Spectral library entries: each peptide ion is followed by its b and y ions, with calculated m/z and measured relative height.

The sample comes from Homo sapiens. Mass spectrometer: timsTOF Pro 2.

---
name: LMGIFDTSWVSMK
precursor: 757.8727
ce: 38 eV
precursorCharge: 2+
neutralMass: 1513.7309
msms:
  245.132: 968  # b2
  302.153: 585  # b3
  365.185: 601  # y3
  464.254: 726  # y4
  562.306: 258  # b5
  650.333: 453  # y5
  737.365: 164  # y6
  838.413: 476  # y7
  953.440: 999  # y8
  1100.508: 624  # y9
  1213.592: 421  # y10
  1270.614: 663  # y11
  1401.654: 297  # y12

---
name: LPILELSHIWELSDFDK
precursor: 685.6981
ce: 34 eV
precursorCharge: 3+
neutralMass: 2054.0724
msms:
  211.144: 395  # b2
  324.228: 867  # b3
  409.208: 911  # y3
  437.312: 593  # b4
  452.269: 955  # b8++
  524.235: 450  # y4
  566.355: 670  # b5
  611.267: 428  # y5
  666.372: 999  # b11++
  679.439: 867  # b6
  688.828: 571  # y11++
  724.351: 362  # y6
  745.370: 615  # y12++
  809.891: 889  # y13++
  853.394: 538  # y7
  866.433: 834  # y14++
  903.530: 274  # b8
  922.975: 670  # y15++
  971.501: 768  # y16++
  1039.473: 252  # y8
  1152.557: 395  # y9
  1289.616: 922  # y10

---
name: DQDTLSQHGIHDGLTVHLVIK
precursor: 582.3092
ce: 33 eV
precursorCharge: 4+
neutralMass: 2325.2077
msms:
  305.208: 999  # y5++
  359.120: 460  # b3
  359.265: 946  # y3
  460.167: 60  # b4
  472.349: 513  # y4
  573.251: 313  # b5
  609.408: 553  # y5
  616.786: 733  # b11++
  702.811: 533  # b13++
  708.477: 453  # y6
  759.353: 773  # b14++
  769.944: 446  # y14++
  809.524: 300  # y7
  833.973: 440  # y15++
  877.489: 440  # y16++
  979.630: 573  # y9
  1094.657: 67  # y10
  1401.821: 226  # y13

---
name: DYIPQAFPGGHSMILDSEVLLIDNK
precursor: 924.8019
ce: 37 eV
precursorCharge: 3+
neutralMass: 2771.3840
msms:
  261.156: 261  # y2
  279.098: 327  # b2
  376.183: 172  # y3
  392.182: 605  # b3
  489.234: 256  # b4
  489.267: 535  # y4
  602.351: 199  # y5
  688.330: 230  # b6
  715.435: 239  # y6
  751.910: 40  # y13++
  795.426: 553  # y14++
  814.401: 110  # b15++
  835.398: 128  # b7
  943.546: 186  # y8
  969.504: 548  # y18++
  979.951: 292  # b18++
  989.473: 115  # b9
  1030.578: 323  # y9
  1043.038: 279  # y19++
  1046.494: 292  # b10
  1078.556: 177  # y20++
  1086.027: 283  # b20++
  1142.570: 199  # b21++
  1142.586: 243  # y21++
  1145.605: 124  # y10
  1191.112: 999  # y22++
  1247.654: 106  # y23++
  1258.689: 234  # y11
  1589.845: 97  # y14

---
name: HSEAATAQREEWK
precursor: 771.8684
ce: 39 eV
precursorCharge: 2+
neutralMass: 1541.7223
msms:
  225.098: 813  # b2
  333.192: 245  # y2
  354.141: 542  # b3
  425.178: 999  # b4
  496.215: 356  # b5
  591.277: 339  # y4
  597.263: 423  # b6
  668.300: 483  # b7
  747.378: 296  # y5
  796.358: 186  # b8
  875.437: 372  # y6
  946.474: 406  # y7
  952.460: 406  # b9
  1047.522: 288  # y8
  1118.559: 195  # y9
  1189.596: 364  # y10
  1210.545: 474  # b11
  1318.639: 703  # y11
  1405.671: 296  # y12

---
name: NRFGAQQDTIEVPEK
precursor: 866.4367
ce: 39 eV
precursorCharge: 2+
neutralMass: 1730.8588
msms:
  373.208: 936  # y3
  601.319: 967  # y5
  674.337: 698  # b6
  714.403: 602  # y6
  917.422: 587  # b8
  1058.536: 777  # y9
  1260.597: 523  # b11
  1359.665: 999  # b12
  1585.760: 476  # b14

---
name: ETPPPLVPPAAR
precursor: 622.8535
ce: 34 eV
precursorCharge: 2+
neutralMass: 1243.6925
msms:
  414.246: 248  # y4
  425.203: 60  # b4
  511.299: 335  # y5
  610.367: 288  # y6
  723.451: 248  # y7
  820.504: 999  # y8
  917.557: 302  # y9
  1014.609: 208  # y10